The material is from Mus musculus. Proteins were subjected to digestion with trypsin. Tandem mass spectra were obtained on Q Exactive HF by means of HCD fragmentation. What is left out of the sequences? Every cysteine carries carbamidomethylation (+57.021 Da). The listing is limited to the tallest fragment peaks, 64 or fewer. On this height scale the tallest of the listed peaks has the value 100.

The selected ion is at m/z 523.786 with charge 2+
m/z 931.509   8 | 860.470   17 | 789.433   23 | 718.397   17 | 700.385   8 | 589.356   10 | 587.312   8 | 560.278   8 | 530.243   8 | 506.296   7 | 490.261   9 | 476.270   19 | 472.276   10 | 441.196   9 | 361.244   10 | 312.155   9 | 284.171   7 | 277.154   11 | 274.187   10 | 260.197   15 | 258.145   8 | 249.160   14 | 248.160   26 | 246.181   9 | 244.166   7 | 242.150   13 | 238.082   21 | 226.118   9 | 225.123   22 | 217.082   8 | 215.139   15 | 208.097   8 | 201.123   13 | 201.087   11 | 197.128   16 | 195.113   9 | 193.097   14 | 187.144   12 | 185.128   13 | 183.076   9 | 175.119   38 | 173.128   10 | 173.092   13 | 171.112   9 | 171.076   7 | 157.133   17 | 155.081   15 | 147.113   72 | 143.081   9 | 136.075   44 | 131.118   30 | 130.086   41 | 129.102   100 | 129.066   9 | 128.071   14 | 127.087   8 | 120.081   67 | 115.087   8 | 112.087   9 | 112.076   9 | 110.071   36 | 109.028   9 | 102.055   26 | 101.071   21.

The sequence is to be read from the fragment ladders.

For precursor m/z 523.786 and charge 2+: neutral mass 1045.557 Da.

y ions in order from the C-terminus, measured from water plus a proton (19.018):
y1 147.113: +128.095 = K
y2 248.160: +101.047 = T
y3 361.244: +113.084 = L/I
y4 476.270: +115.026 = D
y5 589.356: +113.086 = L/I
y6 718.397: +129.041 = E
MH+ minus the last y ion: 328.17 = a gap, left open

These steps get as far as <328.17>ELDLTK, leaving the gaps open. Each L may be isoleucine.

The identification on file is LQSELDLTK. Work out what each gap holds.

The gap of 328.17 is LQS, calculated 328.175.
Its calculated mass is 1045.566 Da, and the precursor gives 1045.557.

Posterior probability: 0.98
Peak labels:
* 101.071 = imm Q
* 102.055 = imm E
* 129.102 = y1-H2O
* 130.086 = y1-NH3
* 147.113 = y1
* 225.123 = b2-NH3
* 242.150 = b2
* 248.160 = y2
* 312.155 = b3-NH3
* 361.244 = y3
* 441.196 = b4-NH3
* 476.270 = y4
* 589.356 = y5
* 700.385 = y6-H2O
* 718.397 = y6